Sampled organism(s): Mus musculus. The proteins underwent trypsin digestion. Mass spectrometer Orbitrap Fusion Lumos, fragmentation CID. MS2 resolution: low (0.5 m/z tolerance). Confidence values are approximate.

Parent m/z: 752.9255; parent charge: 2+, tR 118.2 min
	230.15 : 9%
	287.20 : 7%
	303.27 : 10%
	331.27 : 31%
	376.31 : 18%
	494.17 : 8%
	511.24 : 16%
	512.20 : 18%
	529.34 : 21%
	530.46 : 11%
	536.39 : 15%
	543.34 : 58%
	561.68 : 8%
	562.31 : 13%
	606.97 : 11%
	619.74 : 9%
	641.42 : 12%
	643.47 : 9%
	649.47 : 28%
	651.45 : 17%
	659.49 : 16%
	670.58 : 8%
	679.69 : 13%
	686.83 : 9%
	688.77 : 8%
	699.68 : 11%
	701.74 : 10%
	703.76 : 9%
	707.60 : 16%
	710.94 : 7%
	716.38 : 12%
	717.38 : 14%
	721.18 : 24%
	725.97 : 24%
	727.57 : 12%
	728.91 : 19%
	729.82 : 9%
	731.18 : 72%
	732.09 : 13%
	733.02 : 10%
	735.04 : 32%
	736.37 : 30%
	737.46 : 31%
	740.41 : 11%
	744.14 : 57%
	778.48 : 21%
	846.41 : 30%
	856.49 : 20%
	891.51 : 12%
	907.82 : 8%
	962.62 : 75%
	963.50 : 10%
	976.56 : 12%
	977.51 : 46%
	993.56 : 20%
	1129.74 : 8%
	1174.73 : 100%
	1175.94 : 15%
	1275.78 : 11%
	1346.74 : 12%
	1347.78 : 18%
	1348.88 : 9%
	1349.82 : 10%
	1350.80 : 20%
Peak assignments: 376.31 -> y1+ +K[TMT6plex], 536.39 -> y2+ +C[Carbamidomethyl], 649.47 -> y3+ +L, 778.48 -> y4+ +E, 891.51 -> y5+ +I, 962.62 -> y6+ +A, 1174.73 -> y8+ +PD, 331.27 -> b1+ +[TMT6plex]-T, 543.34 -> b3+ +PD, 727.57 -> b5+ +AI, 856.49 -> b6+ +E, 1129.74 -> b8+ +LC[Carbamidomethyl], 303.27 -> a1+, 744.14 -> prec-H2O++, 963.50 -> y6+ iso1
Peptide: [TMT6plex]-TPDAIELC[Carbamidomethyl]K[TMT6plex]
Confidence: near certain, 99%
Mods: a TMT 6/10/11-plex tag on the N-terminus, carbamidomethylation on C8 and a TMT 6/10/11-plex tag on K9
Chemical formula: C60[13C]8H115N13[15N]2O20S
Mass error: -0.5 ppm
Matched intensity: 37%
Cleavages seen: 7 of 8
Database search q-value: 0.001
Organism: Mus musculus